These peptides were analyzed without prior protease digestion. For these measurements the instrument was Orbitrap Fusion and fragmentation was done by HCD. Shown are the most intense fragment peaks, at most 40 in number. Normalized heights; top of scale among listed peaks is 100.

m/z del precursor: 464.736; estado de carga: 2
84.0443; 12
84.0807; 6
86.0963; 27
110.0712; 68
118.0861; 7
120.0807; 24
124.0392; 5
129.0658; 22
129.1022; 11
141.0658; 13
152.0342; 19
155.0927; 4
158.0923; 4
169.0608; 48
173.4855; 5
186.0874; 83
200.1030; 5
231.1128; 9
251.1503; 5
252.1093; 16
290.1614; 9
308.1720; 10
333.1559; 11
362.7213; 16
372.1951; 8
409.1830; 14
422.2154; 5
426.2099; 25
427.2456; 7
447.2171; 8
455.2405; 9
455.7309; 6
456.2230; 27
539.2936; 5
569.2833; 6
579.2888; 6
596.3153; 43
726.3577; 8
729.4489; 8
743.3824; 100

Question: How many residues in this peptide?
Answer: Number of residues: 9.

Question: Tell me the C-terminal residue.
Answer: V (valine).

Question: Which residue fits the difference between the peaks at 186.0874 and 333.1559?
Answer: Here the gap is 147.0685, a match for phenylalanine (F) with its residue mass of 147.0684.

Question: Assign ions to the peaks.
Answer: 118.0861 -> y1 +V; 426.2099 -> y4 +HNG; 539.2936 -> y5 +I; 596.3153 -> y6 +G; 743.3824 -> y7 +F; 372.1951 -> y7²⁺; 186.0874 -> b2 +GQ; 333.1559 -> b3 +F; 409.1830 -> y4-NH3; 579.2888 -> y6-NH3; 726.3577 -> y7-NH3; 169.0608 -> b2-NH3; 158.0923 -> a2; 455.7309 -> p-H2O²⁺; 456.2230 -> p-NH3²⁺; 251.1503 -> int(IH); 252.1093 -> int(HN); 308.1720 -> int(GIH); 422.2154 -> int(GIHN); 455.2405 -> int(FGIH); 84.0443 -> imm Q-NH3; 86.0963 -> imm L/I; 110.0712 -> imm H; 120.0807 -> imm F

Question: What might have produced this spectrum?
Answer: GQFGIHNGV (0.99)

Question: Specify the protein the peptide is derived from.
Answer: Glycerophosphocholine phosphodiesterase GPCPD1 (GPCPD1, Q9NPB8), residues 111 to 119.